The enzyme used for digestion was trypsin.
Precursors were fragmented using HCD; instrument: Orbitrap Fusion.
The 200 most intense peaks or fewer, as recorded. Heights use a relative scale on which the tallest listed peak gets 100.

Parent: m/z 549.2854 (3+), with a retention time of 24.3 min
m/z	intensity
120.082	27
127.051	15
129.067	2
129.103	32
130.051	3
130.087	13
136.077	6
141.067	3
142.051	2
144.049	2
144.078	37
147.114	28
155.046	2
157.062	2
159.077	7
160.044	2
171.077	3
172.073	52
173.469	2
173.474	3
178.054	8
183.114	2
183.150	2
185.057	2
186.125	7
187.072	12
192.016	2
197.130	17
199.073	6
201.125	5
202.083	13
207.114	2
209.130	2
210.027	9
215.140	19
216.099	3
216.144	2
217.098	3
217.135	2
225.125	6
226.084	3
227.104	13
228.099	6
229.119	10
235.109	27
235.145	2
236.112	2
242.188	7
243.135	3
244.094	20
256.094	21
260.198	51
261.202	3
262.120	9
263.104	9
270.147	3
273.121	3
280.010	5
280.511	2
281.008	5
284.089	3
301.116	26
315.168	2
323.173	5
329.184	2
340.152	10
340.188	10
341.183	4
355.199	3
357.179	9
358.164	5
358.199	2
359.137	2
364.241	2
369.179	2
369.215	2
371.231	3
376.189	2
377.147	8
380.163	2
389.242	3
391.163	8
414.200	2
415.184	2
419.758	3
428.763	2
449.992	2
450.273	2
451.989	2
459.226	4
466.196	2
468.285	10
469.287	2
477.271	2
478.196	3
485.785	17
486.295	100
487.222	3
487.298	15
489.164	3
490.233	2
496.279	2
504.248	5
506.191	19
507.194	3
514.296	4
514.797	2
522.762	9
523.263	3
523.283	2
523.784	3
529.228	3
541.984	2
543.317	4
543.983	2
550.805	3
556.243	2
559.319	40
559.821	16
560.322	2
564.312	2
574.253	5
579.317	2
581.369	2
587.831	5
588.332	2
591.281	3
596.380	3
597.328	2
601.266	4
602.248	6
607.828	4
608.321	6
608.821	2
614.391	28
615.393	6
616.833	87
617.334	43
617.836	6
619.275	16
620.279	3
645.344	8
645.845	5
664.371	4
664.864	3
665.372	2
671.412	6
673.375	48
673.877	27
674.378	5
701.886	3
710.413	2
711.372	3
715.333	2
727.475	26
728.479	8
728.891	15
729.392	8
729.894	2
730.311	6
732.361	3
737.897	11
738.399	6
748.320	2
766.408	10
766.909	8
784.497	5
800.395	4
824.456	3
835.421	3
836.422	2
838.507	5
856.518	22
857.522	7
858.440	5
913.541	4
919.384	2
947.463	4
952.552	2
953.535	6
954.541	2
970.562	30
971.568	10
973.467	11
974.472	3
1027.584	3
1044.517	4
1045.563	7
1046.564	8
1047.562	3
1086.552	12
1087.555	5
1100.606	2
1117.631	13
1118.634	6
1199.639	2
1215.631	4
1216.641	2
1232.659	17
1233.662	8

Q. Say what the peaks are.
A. 486.295 [y4]; 616.833 [y10^2]; 172.073 [b2]; 260.198 [y2]; 673.375 [y11^2]; 617.334 [y10^2+i]; 559.319 [y9^2]; 144.078 [a2]; 129.103 [y1-H2O]; 970.562 [y8]; 614.391 [y5]; 147.114 [y1]; 120.082 [immonium F]; 235.109 [internal-DF-CO]; 673.877 [y11^2+i]; 301.116 [b3]; 727.475 [y6]; 856.518 [y7]; 244.094 [internal-NE]; 215.140 [internal-EI-CO]; 506.191 [internal-DFNE]; 1232.659 [y10]; 485.785 [y8^2]; 559.821 [y9^2+i]; 487.298 [y4+i]; 728.891 [y12-H2O^2]; 130.087 [y1-NH3]; 227.104 [internal-PE]; 1117.631 [y9]; 187.072 [internal-GE]; 737.897 [y12^2]; 229.119 [internal-ID]; 340.188 [internal-PEI]; 468.285 [y4-H2O]; 766.408 [y13^2]; 971.568 [y8+i]; 340.152 [internal-EID-H2O]; 262.120 [internal-FN]; 357.179 [internal-NEL]; 263.104 [internal-DF]; 377.147 [internal-DFN]; 728.479 [y6+i]; 1233.662 [y10+i]; 766.909 [y13^2+i]; 729.392 [y12-H2O^2+i]; 391.163 [internal-FNE]; 242.188 [y2-H2O]; 857.522 [y7+i]; 159.077 [internal-GE-CO]; 617.836 [y10^2+2i]; 953.535 [y8-NH3]; 738.399 [y12^2+i]; 615.393 [y5+i]; 608.321 [y10-NH3^2]; 225.125 [internal-EI-H2O]; 1118.634 [y9+i]; 201.125 [internal-ID-CO]; 838.507 [y7-H2O]; 504.248 [internal-FNEL]; 358.164 [internal-EID]; 674.378 [y11^2+2i]; 607.828 [y10-H2O^2]; 664.371 [y11-H2O^2]; 1215.631 [y10-NH3]; 596.380 [y5-H2O]; 261.202 [y2+i]; 529.228 [b5]; 243.135 [internal-EI]; 273.121 [a3]; 371.231 [y3-H2O]; 389.242 [y3]; 216.099 [internal-NE-CO]; 355.199 [internal-KPE]; 507.194 [internal-DFNE+i]; 419.758 [y7-H2O^2]; 226.084 [internal-NE-H2O]; 664.864 [y11-NH3^2]; 1100.606 [y9-NH3]; 415.184 [internal-GEID]; 729.894 [y12-H2O^2+2i]; 376.189 [internal-IDF]; 1216.641 [y10-NH3+i]; 560.322 [y9^2+2i]; 608.821 [y10-NH3^2+i]; 490.233 [internal-IDFN]; 477.271 [y8-NH3^2]; 919.384 [b8]; 952.552 [y8-H2O]; 954.541 [y8-NH3+i]; 236.112 [internal-DF-CO+i]; 414.200 [b4]; 469.287 [y4-H2O+i]; 364.241 [y6^2]; 216.144 [internal-EI-CO+i]; 428.763 [y7^2]

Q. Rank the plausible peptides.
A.
1. [Carbamidomethyl]-GGEIDFNELKPEIK, 0.85

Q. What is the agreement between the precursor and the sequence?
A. The calculated m/z is 549.2859, so the error is -0.9 ppm.

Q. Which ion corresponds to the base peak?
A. The peak at m/z 486.295 is the ion y4, which here means the last 4 residues (PEIK), charge 1+.